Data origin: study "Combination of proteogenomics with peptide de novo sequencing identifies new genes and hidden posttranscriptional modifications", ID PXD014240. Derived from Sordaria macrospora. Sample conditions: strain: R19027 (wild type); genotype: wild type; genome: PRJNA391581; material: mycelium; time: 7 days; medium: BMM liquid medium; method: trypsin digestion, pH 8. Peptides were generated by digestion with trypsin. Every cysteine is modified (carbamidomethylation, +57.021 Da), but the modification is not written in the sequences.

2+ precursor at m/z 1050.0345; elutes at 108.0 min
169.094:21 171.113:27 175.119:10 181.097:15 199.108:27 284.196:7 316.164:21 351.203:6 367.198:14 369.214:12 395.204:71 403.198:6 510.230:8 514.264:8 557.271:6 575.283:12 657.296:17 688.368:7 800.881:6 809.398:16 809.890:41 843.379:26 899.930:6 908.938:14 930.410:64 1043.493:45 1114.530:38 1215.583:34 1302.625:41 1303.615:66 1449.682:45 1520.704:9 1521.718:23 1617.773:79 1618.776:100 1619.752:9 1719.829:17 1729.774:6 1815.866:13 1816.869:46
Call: LGIPTPAFSTALSWFDGYR (high)
Modifications: none; Intensity explained: 75%; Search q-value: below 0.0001; Source protein: 6-phosphogluconate dehydrogenase, decarboxylating (SMACR_02832, A0A8S9A005); Protein's organism: Sordaria macrospora; Observed mass: 2098.054 Da; Peptide ends: one end was not made by the enzyme; Stretches of unproven order: L1-G2, P4-T5, G17-Y18
Peak assignments:
171.113: b(2)
175.119: y(1)
181.097: internal-PT-H2O
199.108: internal-PT
284.196: b(3)
316.164: internal-PAF
367.198: internal-PTPA
369.214: internal-GIPT
395.204: y(3)
403.198: internal-PAFS
510.230: y(4)
514.264: internal-PTPAF
575.283: internal-PAFSTA
657.296: y(5)
800.881: y(14)-NH3^2
809.398: y(14)^2
843.379: y(6)
899.930: y(16)-NH3^2
930.410: y(7)
1043.493: y(8)
1114.530: y(9)
1215.583: y(10)
1302.625: y(11)
1449.682: y(12)
1520.704: y(13)
1617.773: y(14)
1618.776: y(14) M+1
1815.866: y(16)